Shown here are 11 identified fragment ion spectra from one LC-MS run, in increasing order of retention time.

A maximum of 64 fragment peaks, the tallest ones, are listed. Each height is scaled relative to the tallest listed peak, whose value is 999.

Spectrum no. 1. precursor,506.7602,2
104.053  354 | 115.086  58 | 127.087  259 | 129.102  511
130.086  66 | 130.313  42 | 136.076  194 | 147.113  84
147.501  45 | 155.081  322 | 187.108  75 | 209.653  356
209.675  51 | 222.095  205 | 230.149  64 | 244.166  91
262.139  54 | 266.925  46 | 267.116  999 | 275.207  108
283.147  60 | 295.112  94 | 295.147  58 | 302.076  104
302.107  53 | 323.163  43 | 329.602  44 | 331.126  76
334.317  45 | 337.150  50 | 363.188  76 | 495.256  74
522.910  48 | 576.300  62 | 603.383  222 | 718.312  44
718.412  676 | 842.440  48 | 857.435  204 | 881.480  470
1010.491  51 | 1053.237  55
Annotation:
147.113,y1 +K
275.207,y2 +K
603.383,y5 +TNL
718.412,y6 +D
881.480,y7 +Y
295.112,b2 +MY
129.102,y1-H2O
130.086,y1-NH3
267.116,a2
331.126,int DTN
104.053,imm. M
136.076,imm. Y
Putative peptide: MYDTNLKK - 0.99
Mods: none; Explained intensity: 58%; Protein match: Group-specific protein (BSQ49_05550, A0A3S6QP45); Location: 1-8; Precursor neutral mass: 1011.506 Da

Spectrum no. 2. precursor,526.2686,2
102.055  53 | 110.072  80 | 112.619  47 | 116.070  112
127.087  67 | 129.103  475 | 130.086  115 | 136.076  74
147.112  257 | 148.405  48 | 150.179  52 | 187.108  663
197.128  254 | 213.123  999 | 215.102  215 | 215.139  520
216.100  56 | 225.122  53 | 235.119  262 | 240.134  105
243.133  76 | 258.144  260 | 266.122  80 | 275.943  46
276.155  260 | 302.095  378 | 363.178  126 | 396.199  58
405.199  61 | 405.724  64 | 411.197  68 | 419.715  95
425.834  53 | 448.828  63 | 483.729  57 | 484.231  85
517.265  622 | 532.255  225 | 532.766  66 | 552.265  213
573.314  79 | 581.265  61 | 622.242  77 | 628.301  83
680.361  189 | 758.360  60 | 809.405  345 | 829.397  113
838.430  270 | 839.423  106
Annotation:
147.112,y1 +K
276.155,y2 +E
405.199,y3 +E
552.265,y4 +F
680.361,y5 +K
809.405,y6 +E
243.133,b2 +EI
129.103,y1-H2O
130.086,y1-NH3
258.144,y2-H2O
396.199,y6-H2O^2+
225.122,b2-H2O
102.055,a1
215.139,a2
517.265,precursor-H2O^2+
Putative peptide: EIEKFEEK - 0.99
Mods: none; Explained intensity: 40%; Protein match: Pyruvate dehydrogenase E1 component subunit alpha (BSQ49_00265, A0A3S6QLM5); Location: 356-363; Precursor neutral mass: 1050.523 Da

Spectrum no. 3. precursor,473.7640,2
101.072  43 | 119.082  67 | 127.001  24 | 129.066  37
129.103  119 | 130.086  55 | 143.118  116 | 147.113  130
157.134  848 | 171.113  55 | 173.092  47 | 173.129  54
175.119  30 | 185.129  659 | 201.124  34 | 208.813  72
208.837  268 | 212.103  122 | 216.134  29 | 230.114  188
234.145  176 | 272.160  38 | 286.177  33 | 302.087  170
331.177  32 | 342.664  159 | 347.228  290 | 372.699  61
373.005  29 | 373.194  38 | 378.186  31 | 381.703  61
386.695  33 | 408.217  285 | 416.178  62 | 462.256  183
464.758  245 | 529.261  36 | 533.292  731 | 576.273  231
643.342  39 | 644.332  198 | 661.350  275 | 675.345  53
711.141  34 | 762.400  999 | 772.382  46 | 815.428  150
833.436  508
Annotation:
147.113,y1 +K
234.145,y2 +S
347.228,y3 +L
462.256,y4 +D
533.292,y5 +A
661.350,y6 +Q
331.177,y6^2+
762.400,y7 +T
381.703,y7^2+
833.436,y8 +A
185.129,b2 +LA
286.177,b3 +T
129.103,y1-H2O
130.086,y1-NH3
216.134,y2-H2O
643.342,y6-H2O
372.699,y7-H2O^2+
373.194,y7-NH3^2+
815.428,y8-H2O
408.217,y8-H2O^2+
157.134,a2
464.758,precursor-H2O^2+
173.092,int AT
173.129,int LS-CO
201.124,int LS
212.103,int TQ-H2O
230.114,int TQ
416.178,int TQAD
101.072,imm. Q
Putative peptide: LATQADLSK - 0.99
Mods: none; Explained intensity: 79%; Protein match: GNAT family N-acetyltransferase (BSQ49_11085, A0A3S6QRD9); Location: 8-16; Precursor neutral mass: 945.513 Da

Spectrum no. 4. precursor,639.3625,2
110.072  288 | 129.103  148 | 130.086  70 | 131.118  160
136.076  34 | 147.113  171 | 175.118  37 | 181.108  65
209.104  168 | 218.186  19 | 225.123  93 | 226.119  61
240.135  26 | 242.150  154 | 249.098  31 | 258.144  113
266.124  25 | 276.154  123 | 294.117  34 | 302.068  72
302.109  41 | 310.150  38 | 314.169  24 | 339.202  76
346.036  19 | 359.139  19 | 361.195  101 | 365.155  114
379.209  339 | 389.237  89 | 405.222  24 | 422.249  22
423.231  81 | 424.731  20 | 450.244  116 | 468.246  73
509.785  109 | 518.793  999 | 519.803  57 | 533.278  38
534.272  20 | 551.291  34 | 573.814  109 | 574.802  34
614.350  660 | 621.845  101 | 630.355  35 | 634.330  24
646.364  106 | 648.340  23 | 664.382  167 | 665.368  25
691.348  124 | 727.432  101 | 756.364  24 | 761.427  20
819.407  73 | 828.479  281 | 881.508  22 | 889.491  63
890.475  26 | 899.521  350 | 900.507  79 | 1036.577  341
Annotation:
147.113,y1 +K
276.154,y2 +E
389.237,y3 +I
614.350,y5 +PQ
727.432,y6 +I
828.479,y7 +T
899.521,y8 +A
1036.577,y9 +H
518.793,y9^2+
242.150,b2 +LQ
379.209,b3 +H
450.244,b4 +A
551.291,b5 +T
664.382,b6 +I
761.427,b7 +P
889.491,b8 +Q
129.103,y1-H2O
130.086,y1-NH3
258.144,y2-H2O
881.508,y8-H2O
509.785,y9-H2O^2+
573.814,y10-H2O^2+
225.123,b2-NH3
361.195,b3-H2O
533.278,b5-H2O
534.272,b5-NH3
646.364,b6-H2O
422.249,a4
630.355,precursor-H2O^2+
181.108,int HA-CO
209.104,int HA
226.119,int PQ
266.124,int QH
310.150,int HAT
339.202,int IPQ
468.246,int PQIE
110.072,imm. H
Putative peptide: LQHATIPQIEK - 0.99
Mods: none; Explained intensity: 81%; Protein match: Chaperone protein ClpB (clpB, A0A3Q8CCA7); Location: 502-512; Precursor neutral mass: 1276.710 Da

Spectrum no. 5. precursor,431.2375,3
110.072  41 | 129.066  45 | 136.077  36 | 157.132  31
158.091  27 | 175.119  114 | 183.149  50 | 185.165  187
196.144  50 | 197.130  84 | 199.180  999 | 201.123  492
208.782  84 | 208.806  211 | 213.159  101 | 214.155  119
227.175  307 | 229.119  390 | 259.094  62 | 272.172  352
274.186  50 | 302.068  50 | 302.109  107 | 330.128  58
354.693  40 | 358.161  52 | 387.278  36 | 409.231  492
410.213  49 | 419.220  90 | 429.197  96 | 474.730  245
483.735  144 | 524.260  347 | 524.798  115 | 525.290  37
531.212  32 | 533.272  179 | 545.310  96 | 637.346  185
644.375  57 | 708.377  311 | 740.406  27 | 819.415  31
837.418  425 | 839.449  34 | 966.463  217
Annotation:
175.119,y1 +R
272.172,y2 +P
409.231,y3 +H
524.260,y4 +D
637.346,y5 +I
708.377,y6 +A
354.693,y6^2+
837.418,y7 +E
419.220,y7^2+
966.463,y8 +E
483.735,y8^2+
533.272,y9^2+ +V
227.175,b2 +LL
158.091,y1-NH3
819.415,y7-H2O
410.213,y7-H2O^2+
474.730,y8-H2O^2+
199.180,a2
185.165,int LV-CO
201.123,int VE-CO
213.159,int LV
229.119,int VE
259.094,int EE
330.128,int EEA
358.161,int VEE
429.197,int VEEA
110.072,imm. H
Putative peptide: LLVEEAIDHPR - 0.99
Mods: none; Explained intensity: 82%; Protein match: D-alanine--D-alanine ligase (ddl, A0A3Q8C9A4); Location: 214-224; Precursor neutral mass: 1290.691 Da

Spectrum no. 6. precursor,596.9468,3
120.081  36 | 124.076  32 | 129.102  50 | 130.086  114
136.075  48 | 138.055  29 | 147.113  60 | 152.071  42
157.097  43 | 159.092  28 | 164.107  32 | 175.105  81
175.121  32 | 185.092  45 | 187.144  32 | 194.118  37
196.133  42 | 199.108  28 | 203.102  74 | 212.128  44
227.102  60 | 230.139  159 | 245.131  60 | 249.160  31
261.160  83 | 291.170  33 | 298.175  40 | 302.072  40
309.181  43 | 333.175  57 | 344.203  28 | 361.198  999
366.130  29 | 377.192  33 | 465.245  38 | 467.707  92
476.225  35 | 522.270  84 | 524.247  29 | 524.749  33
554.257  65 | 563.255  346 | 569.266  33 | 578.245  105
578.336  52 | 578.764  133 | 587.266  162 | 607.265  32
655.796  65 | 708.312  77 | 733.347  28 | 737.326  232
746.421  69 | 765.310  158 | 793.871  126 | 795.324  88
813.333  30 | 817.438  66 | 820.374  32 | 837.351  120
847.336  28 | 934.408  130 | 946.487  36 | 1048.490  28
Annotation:
147.113,y1 +K
333.175,y3 +GE
733.347,y6 +RED
820.374,y7 +S
1048.490,y9 +EV
524.749,y9^2+
655.796,y11^2+ +DF
737.326,y12^2+ +Y
793.871,y13^2+ +I
203.102,b2 +TT
129.102,y1-H2O
130.086,y1-NH3
185.092,b2-H2O
298.175,b3-H2O
175.105,a2
120.081,imm. F
136.075,imm. Y
Putative peptide: TTIYDFEVSREDGEK - 0.99
Mods: none; Explained intensity: 22%; Protein match: Glutathione peroxidase (BSQ49_01250, A0A3S6QLZ5); Location: 2-16; Precursor neutral mass: 1787.819 Da
Likely co-fragmented peptide: IVHDIPAPEGNLEGSLK, charge 3, m/z 596.99; its peaks: b4 465.245, b7 746.421, y8 817.438, y9 946.487

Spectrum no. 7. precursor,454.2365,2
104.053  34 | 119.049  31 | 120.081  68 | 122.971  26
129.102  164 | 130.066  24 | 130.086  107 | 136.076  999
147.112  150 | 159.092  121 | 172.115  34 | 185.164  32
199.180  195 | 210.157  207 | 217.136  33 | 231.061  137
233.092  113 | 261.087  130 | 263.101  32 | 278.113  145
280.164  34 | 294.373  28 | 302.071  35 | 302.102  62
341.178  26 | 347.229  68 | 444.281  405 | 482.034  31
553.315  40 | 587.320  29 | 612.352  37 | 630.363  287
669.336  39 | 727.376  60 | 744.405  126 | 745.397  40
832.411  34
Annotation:
147.112,y1 +K
347.229,y3 +SL
444.281,y4 +P
630.363,y5 +W
744.405,y6 +N
278.113,b2 +YN
129.102,y1-H2O
130.086,y1-NH3
612.352,y5-H2O
727.376,y6-NH3
261.087,b2-NH3
136.076,imm. Y
159.092,imm. W
Putative peptide: YNWPSLK - 0.99
Mods: none; Explained intensity: 67%; Protein match: Peptide ABC transporter permease (BSQ49_05400, A0A3S6QRY4); Location: 87-93; Precursor neutral mass: 906.458 Da

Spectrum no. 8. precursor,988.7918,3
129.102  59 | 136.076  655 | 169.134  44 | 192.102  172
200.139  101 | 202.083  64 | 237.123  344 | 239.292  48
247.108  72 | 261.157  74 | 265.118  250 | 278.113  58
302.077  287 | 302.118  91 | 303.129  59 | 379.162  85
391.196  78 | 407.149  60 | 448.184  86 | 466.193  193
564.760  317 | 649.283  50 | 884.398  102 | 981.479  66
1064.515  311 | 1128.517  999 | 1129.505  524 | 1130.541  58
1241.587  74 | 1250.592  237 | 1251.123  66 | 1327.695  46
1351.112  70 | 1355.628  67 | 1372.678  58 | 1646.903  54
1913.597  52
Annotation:
261.157,y2 +NK
884.398,y7
1128.517,y9 +PF
564.760,y9^2+
1241.587,y10 +L
1355.628,y11 +N
265.118,b2 +YT
379.162,b3 +N
466.193,b4 +S
129.102,y1-H2O
391.196,y3-NH3
1064.515,y9-CH4SO
247.108,b2-H2O
448.184,b4-H2O
1129.505,b10-H2O
237.123,a2
202.083,int NS
278.113,int NY
303.129,int TNS
136.076,imm. Y
Putative peptide: YTNSPVANYHGEIYNLPFNM[+15.9949]NTFNK - 0.90
Mods: oxidation on M20; Explained intensity: 74%; Protein match: UDP-galactopyranose mutase (BSQ49_00365, A0A3Q8CJE6); Location: 78-102; Precursor neutral mass: 2963.354 Da

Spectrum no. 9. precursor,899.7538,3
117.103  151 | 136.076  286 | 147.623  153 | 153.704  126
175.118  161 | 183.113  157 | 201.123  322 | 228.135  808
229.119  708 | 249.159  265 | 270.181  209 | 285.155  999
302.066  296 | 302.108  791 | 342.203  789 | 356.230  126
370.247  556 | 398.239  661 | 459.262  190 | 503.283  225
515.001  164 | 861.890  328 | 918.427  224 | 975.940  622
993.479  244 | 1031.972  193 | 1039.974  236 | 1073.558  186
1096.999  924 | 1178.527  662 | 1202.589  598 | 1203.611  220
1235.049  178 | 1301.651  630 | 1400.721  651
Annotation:
175.118,y1 +R
993.479,y8
861.890,y14^2+
918.427,y15^2+ +L
975.940,y16^2+ +D
1039.974,y17^2+ +Q
1096.999,y18^2+ +N
1178.527,y19^2+ +Y
229.119,b2 +LD
342.203,b3 +L
201.123,a2
136.076,imm. Y
Putative peptide: LDLYNQDLDDEDRVPASWTEFR - 0.90
Mods: none; Explained intensity: 39%; Protein match: NADPH-dependent FMN reductase (BSQ49_00510, A0A3S6QLP1); Location: 43-64; Precursor neutral mass: 2696.240 Da
Likely co-fragmented peptide: VQGIVVEQLDVDAADVK, charge 2, m/z 899.48; its peaks: b2 228.135, b3 285.155, b4 398.239, y5 503.283, y11 1202.589, y12 1301.651, y13 1400.721

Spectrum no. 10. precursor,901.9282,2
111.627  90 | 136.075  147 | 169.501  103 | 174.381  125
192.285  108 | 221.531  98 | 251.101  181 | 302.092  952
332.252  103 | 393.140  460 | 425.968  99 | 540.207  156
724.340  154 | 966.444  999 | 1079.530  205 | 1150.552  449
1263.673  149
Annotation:
966.444,y8
1079.530,y9 +I
1150.552,y10 +A
393.140,b3 +DYN
540.207,b4 +F
724.340,b6 +LA
251.101,a2
136.075,imm. Y
Putative peptide: DYNFLAIPVTDYDEK - 0.90
Mods: none; Explained intensity: 60%; Protein match: Magnesium transporter MgtE (BSQ49_03300, A0A3S6QMX3); Location: 229-243; Precursor neutral mass: 1801.842 Da

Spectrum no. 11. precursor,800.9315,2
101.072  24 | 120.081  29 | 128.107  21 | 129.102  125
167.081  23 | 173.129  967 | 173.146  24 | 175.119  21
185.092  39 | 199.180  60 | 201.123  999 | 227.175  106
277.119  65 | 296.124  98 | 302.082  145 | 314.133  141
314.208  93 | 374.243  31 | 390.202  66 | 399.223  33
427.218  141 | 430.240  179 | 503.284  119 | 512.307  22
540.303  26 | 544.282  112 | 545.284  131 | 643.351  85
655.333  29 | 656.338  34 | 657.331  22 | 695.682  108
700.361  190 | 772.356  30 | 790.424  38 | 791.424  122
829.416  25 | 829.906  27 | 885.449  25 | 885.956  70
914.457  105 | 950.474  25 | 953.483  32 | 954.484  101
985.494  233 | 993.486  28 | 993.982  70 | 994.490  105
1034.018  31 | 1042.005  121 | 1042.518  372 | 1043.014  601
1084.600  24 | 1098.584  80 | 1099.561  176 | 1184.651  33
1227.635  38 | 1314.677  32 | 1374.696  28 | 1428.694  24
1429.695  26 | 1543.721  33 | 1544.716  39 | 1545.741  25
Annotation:
175.119,y1 +R
700.361,y6
914.457,y8 +DV
985.494,y9 +A
1098.584,y10 +I
1227.635,y11 +E
1374.696,y12 +F
227.175,b2 +IL
374.243,b3 +F
503.284,b4 +E
199.180,a2
120.081,imm. F
Putative peptide: ILFEIADVPEEVAR - 0.90
Mods: none; Explained intensity: 15%; Protein match: Large ribosomal subunit protein uL16 (rplP, A0A3Q8CS49); Location: 102-115; Precursor neutral mass: 1599.848 Da

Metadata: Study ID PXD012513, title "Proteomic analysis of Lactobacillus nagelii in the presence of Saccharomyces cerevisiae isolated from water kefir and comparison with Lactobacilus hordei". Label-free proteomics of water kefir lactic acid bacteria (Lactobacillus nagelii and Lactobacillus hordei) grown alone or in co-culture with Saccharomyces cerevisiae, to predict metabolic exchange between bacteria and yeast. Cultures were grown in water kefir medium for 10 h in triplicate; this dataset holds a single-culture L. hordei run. Cultures TCA-precipitated, acetone washed, urea lysis with glass-bead disruption, DTT reduction, chloroacetamide alkylation, trypsin digestion, C18 desalting; nanoLC C18 120 min gradient on Q Exactive HF, data-dependent HCD, label-free. Digestion protease: trypsin. Instrument: Q Exactive HF; fragmentation: HCD.